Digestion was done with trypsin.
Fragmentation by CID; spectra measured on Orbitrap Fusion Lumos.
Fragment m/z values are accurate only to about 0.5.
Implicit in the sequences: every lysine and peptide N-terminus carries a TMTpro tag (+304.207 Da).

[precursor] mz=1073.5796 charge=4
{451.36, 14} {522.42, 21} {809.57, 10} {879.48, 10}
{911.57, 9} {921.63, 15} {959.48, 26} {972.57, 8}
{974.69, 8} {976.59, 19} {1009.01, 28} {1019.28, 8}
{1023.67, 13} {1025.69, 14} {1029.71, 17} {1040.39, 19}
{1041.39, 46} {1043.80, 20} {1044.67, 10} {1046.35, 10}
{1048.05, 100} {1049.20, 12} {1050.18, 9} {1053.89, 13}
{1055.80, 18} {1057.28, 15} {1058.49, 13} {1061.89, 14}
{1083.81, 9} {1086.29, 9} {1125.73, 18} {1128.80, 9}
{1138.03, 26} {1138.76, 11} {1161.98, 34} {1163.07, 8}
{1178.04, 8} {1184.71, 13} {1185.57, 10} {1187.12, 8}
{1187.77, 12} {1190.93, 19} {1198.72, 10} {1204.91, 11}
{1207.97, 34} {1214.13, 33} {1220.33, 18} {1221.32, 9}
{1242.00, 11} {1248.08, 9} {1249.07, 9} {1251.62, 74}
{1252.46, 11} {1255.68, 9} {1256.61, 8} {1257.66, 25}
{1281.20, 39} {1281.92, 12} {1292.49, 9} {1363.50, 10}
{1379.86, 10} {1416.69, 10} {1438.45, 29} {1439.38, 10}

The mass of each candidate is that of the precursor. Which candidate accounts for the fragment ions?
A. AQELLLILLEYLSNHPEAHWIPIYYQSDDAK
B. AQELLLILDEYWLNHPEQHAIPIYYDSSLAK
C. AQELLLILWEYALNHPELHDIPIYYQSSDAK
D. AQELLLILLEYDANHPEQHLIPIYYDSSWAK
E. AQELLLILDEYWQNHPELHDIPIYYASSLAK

AQELLLILDEYWQNHPELHDIPIYYASSLAK, option E.

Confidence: confident
Interpreted peaks:
* 451.36 = y1
* 522.42 = y2
* 809.57 = y5
* 972.57 = b6
* 1043.80 = y7
* 1044.67 = y7 isotope
* 1086.29 = b15++
* 1161.98 = b26+++
* 1187.12 = y18++
* 1198.72 = b8
* 1255.68 = b18++
* 1281.20 = b30+++
* 1438.45 = b21++